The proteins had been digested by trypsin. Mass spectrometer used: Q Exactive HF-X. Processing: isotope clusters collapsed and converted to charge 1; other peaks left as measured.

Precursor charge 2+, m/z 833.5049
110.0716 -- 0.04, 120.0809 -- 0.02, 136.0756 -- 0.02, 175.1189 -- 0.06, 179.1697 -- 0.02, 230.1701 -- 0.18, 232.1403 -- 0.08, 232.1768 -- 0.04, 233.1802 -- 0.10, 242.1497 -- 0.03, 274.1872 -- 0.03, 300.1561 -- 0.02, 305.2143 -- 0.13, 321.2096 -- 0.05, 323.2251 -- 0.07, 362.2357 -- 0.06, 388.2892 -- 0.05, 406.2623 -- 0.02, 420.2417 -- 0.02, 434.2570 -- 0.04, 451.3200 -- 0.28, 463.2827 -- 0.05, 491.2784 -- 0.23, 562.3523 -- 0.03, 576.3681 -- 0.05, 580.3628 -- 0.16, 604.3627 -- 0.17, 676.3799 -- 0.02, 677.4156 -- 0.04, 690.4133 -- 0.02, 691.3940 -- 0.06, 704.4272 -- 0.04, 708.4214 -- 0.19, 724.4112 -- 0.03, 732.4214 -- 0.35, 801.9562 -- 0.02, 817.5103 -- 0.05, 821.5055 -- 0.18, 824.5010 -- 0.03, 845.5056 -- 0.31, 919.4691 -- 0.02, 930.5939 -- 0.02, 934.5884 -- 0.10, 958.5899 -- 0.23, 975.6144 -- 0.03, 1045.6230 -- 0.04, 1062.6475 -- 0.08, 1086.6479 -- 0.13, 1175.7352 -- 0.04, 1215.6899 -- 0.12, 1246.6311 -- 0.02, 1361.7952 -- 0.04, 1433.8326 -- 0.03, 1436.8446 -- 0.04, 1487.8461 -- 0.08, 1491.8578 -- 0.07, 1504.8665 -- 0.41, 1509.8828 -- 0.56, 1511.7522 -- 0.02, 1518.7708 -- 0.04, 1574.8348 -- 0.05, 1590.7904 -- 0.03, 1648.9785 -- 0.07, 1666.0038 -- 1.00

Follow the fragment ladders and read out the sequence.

The precursor sits at m/z 833.5049 with charge 2+, so the neutral mass is 1664.995 Da.

The y ladder begins at 19.018 (water plus a proton) and is read from the C-terminus:
y1 451.3200: +432.3022 = K(+304.21)
y2 580.3628: +129.0428 = E
y3 708.4214: +128.0586 = Q
y4 821.5055: +113.0841 = L/I
y5 934.5884: +113.0829 = L/I
y6 1062.6475: +128.0591 = Q
y7 1175.7352: +113.0877 = L/I
Beyond the last y ion, up to the whole peptide (MH+): 490.27 = a gap that fits W, or A + D, or E + G, after taking off the terminal +304.21 (order open)

The b series is read from the N-terminus and starts from a proton (1.007):
b1 362.2357: +361.2284 = G with the terminal +304.21
b2 491.2784: +129.0427 = E
b3 604.3627: +113.0843 = L/I
b4 732.4214: +128.0587 = Q
b5 845.5056: +113.0842 = L/I
b6 958.5899: +113.0843 = L/I
b7 1086.6479: +128.0580 = Q
b8 1215.6899: +129.0420 = E
Whole peptide (MH+, less water) minus the last b ion: 432.30 = K(+304.21)

Record: peptide [TMTpro]-GEIQLLQEK[TMTpro], matched; mass 1664.996 Da, calculated. Telling L from I takes more than these masses.

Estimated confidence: 0.99
Matched peaks: 451.32 = y1, 580.36 = y2, 708.42 = y3, 821.51 = y4, 934.59 = y5, 1062.65 = y6, 1175.74 = y7, 362.24 = b1, 491.28 = b2, 604.36 = b3, 732.42 = b4, 845.51 = b5, 958.59 = b6, 1086.65 = b7, 1215.69 = b8, 562.35 = y2-H2O, 690.41 = y3-H2O, 691.39 = y3-NH3, 1045.62 = y6-NH3, 463.28 = a2, 576.37 = a3, 704.43 = a4, 817.51 = a5, 930.59 = a6, 824.50 = prec-H2O++, 1666.00 = prec, 242.15 = IQ internal, 305.21 = tag ion